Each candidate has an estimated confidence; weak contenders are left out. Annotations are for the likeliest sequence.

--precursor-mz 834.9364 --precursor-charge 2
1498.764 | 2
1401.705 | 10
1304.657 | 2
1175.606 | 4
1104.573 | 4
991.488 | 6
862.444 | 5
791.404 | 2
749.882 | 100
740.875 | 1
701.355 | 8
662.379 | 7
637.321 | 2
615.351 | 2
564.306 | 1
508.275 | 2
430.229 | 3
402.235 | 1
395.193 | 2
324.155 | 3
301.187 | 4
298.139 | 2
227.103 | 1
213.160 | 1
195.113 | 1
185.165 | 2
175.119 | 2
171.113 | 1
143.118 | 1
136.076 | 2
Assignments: {"a2": 143.118, "b2": 171.113, "y1": 175.119, "int PP": 195.113, "int PE": 227.103, "int PEA": 298.139, "int PPE": 324.155, "int APPE": 395.193, "int PPEAL": 508.275, "int PPEALE": 637.321, "y13 2+": 701.355, "y14-H2O 2+": 740.875, "y14 2+": 749.882, "y7": 791.404, "y8": 862.444, "y9": 991.488, "y10": 1104.573, "y11": 1175.606, "y12": 1304.657, "y13": 1401.705, "y14": 1498.764}
Interpretation: VAPPEALEAETMALAR
Assignment confidence: 99%
Modifications: none
Elemental formula: C72H121N19O24S
Calculated mass: 1667.8553 Da
Error: +1.8 ppm
Bonds covered: 9 of 15
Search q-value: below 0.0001
Protein match: Enoyl-CoA hydratase domain-containing protein 3, mitochondrial (Pden_2967, A1B6A7)
Precursor neutral mass: 1667.858 Da
Residues the ladder does not order: V1-A2, E10-A15

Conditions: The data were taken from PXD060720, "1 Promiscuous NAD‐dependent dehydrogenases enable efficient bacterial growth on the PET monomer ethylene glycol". In terms of species, the sample is from Paracoccus denitrificans SD1. Sample conditions: material: cells. Proteolysis: trypsin. Instrument used: Orbitrap Exploris 480. Fragmentation used: HCD.